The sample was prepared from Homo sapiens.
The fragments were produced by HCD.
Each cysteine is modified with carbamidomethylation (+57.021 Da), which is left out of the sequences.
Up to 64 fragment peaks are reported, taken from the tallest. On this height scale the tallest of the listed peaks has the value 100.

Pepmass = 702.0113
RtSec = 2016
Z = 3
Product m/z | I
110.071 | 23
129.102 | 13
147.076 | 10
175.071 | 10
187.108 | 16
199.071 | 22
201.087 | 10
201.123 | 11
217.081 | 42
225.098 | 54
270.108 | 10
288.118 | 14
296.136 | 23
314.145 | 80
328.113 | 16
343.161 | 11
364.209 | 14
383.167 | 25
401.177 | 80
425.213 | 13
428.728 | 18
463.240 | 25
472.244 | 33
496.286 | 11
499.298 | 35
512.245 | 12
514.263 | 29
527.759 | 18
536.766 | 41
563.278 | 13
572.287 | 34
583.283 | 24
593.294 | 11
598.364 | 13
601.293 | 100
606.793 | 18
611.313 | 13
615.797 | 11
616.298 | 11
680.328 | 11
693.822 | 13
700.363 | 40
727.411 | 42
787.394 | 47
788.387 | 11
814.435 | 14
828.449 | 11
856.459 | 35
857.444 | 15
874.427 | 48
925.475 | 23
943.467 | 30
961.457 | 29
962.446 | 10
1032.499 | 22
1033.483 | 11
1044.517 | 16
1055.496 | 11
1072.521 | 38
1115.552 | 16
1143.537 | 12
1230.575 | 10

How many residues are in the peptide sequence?
20 amino acid residues.

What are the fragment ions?
y(3) +HSA at 314.145 | y(4) +S at 401.177 | y(5) +I at 514.263 | y(6) +S at 601.293 | y(7) +V at 700.363 | y(8) +S at 787.394 | y(9) +S at 874.427 | y(10) +S at 961.457 | y(11) +A at 1032.499 | b(4) at 499.298 | b(5) +V at 598.364 | b(6) +E at 727.411 | b(6)^2+ at 364.209 | b(7) +E at 856.459 | b(7)^2+ at 428.728 | b(8)^2+ +S at 472.244 | b(9) +E at 1072.521 | b(9)^2+ at 536.766 | b(10)^2+ +A at 572.287 | b(11)^2+ +S at 615.797 | y(3)-18 at 296.136 | y(4)-18 at 383.167 | y(6)-18 at 583.283 | y(12)-18 at 1143.537 | b(8)-18 at 925.475 | b(8)-18^2+ at 463.240 | b(9)-17 at 1055.496 | b(9)-18^2+ at 527.759 | b(10)-18^2+ at 563.278 | b(11)-18^2+ at 606.793 | b(13)-18^2+ at 693.822 | int(SS-28) at 147.076 | int(SS) at 175.071 | int(SV) at 187.108 | int(ES-18) at 199.071 | int(EA) at 201.087 | int(SI) at 201.123 | int(ES) at 217.081 | int(SH) at 225.098 | int(SEA-18) at 270.108 | int(SEA) at 288.118 | int(SISH) at 425.213 | imm H at 110.071 | b(11)^2+ M+1 at 616.298

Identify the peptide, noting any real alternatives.
KRVDVEESEASSSVSISHSA
How sure: 99%
Other contenders: none

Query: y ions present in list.
y3, y4, y5, y6, y7, y8, y9, y10 and y11.

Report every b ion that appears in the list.
b4, b5, b6, b7, b8, b9, b10 and b11.

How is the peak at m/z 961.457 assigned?
The peak at m/z 961.457 belongs to y(10), i.e. the last 10 residues (SSSVSISHSA), charge 1+.

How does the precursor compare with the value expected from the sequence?
m/z calculated: 702.0099. Resulting error: +1.9 ppm.